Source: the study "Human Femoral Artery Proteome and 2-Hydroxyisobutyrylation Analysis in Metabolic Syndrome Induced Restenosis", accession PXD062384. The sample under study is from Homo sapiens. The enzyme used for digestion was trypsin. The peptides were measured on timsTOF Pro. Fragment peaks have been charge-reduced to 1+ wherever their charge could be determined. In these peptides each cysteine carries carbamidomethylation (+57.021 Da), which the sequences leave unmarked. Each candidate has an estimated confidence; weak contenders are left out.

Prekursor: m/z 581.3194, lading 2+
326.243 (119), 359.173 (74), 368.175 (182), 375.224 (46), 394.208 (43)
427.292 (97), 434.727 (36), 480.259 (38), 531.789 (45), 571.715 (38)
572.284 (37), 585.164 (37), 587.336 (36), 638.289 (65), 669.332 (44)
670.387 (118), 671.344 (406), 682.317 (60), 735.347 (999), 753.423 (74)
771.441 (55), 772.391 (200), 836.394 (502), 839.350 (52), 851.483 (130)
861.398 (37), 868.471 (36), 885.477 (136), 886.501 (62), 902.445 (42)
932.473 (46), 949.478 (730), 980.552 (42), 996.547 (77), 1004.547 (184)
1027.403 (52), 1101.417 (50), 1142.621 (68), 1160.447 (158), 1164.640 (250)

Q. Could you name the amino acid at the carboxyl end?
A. R (arginine).

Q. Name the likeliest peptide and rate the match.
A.
- VILTPM[Oxidation]TAGSR, 99%

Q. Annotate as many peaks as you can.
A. 638.289 = y_6, 735.347 = y_7, 368.175 = y_7²⁺, 836.394 = y_8, 949.478 = y_9, 531.789 = y_10²⁺, 326.243 = b_3, 427.292 = b_4, 671.344 = y_7-CH4SO, 359.173 = y_7-H2O²⁺, 772.391 = y_8-CH4SO, 885.477 = y_9-CH4SO

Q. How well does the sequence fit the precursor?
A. theoretical_mz=581.3184; error=+1.6 ppm.

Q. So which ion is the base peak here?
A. m/z 735.347 = y_7; the last 7 residues (PMTAGSR), charge 1+.

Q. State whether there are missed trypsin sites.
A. None present.